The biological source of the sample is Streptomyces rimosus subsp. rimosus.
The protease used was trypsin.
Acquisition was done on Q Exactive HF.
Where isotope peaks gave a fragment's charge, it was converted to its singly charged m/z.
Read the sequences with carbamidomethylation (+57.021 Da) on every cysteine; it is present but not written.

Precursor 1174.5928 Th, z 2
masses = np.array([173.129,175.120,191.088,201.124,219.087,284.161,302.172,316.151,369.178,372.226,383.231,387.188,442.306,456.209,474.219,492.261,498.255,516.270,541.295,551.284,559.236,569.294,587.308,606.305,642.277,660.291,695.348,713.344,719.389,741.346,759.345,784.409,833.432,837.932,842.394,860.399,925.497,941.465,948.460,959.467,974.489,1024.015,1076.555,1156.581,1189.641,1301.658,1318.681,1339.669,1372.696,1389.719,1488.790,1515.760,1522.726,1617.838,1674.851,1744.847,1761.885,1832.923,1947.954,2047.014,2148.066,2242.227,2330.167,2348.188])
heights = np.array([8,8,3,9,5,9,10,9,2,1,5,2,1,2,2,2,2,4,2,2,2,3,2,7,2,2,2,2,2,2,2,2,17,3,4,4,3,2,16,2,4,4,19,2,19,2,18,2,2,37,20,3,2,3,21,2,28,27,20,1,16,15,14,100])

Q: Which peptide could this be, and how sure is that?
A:
1) SITVDASGEVAELKDNINSMVR (99%)

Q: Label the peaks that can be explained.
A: a2 = 173.129 | y1 = 175.120 | b2 = 201.124 | b3-18 = 284.161 | b3 = 302.172 | int TVD = 316.151 | b4-18 = 383.231 | int TVDA = 387.188 | y4 = 492.261 | b5-18 = 498.255 | b5 = 516.270 | b6-18 = 569.294 | b6 = 587.308 | y5 = 606.305 | b8-18 = 713.344 | y6 = 719.389 | y7 = 833.432 | y15^2 = 837.932 | b9-18 = 842.394 | b9 = 860.399 | b10-18 = 941.465 | y8 = 948.460 | b10 = 959.467 | y19^2 = 1024.015 | y9 = 1076.555 | y10 = 1189.641 | y11-17 = 1301.658 | y11 = 1318.681 | y12-17 = 1372.696 | y12 = 1389.719 | y13 = 1488.790 | b15 = 1515.760 | y14 = 1617.838 | y15 = 1674.851 | y16-17 = 1744.847 | y16 = 1761.885 | y17 = 1832.923 | y18 = 1947.954 | y19 = 2047.014 | y20 = 2148.066 | parent = 2348.188

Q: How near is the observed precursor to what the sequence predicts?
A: Against the calculated m/z of 1174.5917, the error is +0.9 ppm.

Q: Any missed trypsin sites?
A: 1 skipped, after K14.

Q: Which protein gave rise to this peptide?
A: histidine kinase (barA1, A0ABY3YRU7), residues 598 to 619.